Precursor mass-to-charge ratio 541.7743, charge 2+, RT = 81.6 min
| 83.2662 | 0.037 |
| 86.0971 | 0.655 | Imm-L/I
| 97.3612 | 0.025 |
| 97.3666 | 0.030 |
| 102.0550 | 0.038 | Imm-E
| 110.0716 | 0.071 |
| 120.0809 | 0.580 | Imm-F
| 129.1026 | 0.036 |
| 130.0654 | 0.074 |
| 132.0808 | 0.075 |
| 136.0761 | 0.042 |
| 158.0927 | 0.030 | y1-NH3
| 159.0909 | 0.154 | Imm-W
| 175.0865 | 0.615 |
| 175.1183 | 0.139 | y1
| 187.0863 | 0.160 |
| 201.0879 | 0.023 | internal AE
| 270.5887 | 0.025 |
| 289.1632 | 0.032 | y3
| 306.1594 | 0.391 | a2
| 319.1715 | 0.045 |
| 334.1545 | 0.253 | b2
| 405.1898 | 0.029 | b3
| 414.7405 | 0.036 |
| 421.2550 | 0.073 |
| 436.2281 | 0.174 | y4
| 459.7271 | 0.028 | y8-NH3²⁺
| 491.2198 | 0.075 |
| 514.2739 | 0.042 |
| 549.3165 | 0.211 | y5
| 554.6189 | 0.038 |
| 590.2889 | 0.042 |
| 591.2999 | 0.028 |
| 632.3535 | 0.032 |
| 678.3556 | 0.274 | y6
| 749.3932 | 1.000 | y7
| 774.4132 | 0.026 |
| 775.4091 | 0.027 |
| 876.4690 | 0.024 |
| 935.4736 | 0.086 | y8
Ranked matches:
- FWAEIFGGR (0.99)
Formula: C53H71N13O12
Mass error: -0.4 ppm
Bond coverage: 7 of 8
Species: Paracoccus denitrificans
Stretches of unproven order: none
Likely co-fragmented peptide: HLGLPNITALVGDGSR/3 at m/z 540.63, with y3 at 319.1715; b4 at 421.2550; y5 at 491.2198; y6 at 590.2889; b6 at 632.3535; y8 at 774.4132

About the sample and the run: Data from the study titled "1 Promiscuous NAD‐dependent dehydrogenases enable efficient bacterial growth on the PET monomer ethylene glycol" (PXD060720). Sample from Paracoccus denitrificans SD1. Enzyme: trypsin. The instrument was Orbitrap Exploris 480, and the fragmentation method was HCD.